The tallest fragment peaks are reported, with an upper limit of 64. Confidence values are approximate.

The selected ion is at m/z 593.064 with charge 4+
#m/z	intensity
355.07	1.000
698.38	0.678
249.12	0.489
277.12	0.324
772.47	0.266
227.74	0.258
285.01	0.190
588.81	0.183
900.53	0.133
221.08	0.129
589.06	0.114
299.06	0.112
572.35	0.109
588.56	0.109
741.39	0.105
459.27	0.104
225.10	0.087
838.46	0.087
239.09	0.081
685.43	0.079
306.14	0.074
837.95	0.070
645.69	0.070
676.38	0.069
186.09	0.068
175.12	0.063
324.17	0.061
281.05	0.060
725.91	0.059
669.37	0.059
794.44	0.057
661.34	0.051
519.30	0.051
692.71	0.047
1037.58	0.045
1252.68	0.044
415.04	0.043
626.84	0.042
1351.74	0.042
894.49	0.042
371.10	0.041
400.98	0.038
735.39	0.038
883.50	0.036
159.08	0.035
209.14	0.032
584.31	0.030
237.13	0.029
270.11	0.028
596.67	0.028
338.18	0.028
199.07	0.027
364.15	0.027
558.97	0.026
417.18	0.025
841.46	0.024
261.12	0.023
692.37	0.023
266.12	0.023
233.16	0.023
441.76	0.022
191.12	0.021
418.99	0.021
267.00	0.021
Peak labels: 175.12 is y1 +R, 459.27 is y4 +GNI, 572.35 is y5 +L, 685.43 is y6 +L, 772.47 is y7 +S, 900.53 is y8 +Q, 1037.58 is y9 +H, 519.30 is y9++, 1252.68 is y11 +SQ, 626.84 is y11++, 1351.74 is y12 +V, 676.38 is y12++, 725.91 is y13++ +V, 794.44 is y14++ +H, 837.95 is y15++ +S, 558.97 is y15+++, 894.49 is y16++ +L, 596.67 is y16+++, 645.69 is y17+++ +F, 669.37 is y18+++ +A, 698.38 is y19+++ +S, 741.39 is y20+++ +E, 277.12 is b2 +FE, 364.15 is b3 +S, 883.50 is y8-NH3, 441.76 is y8-H2O++, 417.18 is b4-H2O, 249.12 is a2, 588.56 is precursor-H2O++++, 588.81 is precursor-NH3++++, 159.08 is int SA, 209.14 is int HV-CO, 225.10 is int SH, 237.13 is int HV, 266.12 is int QH, 306.14 is int SAF, 324.17 is int SHV, 338.18 is int LSH, 589.06 is precursor-NH3++++ isotope, 838.46 is y15++ isotope
Sequences that fit:
1) FESAFLSHVVSQHQSLLGNIR - very strong, 99%
Mods: none
Molecular formula: C106H165N31O31
Calculated mass: 2368.2288 Da
Share of listed intensity explained: 63%
Cleavages seen: 17 of 20
Neutral mass: 2368.227 Da
Residues the ladder does not order: S11-Q12, G18-I20

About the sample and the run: The peptides result from digestion with trypsin. Ion dissociation was performed by HCD.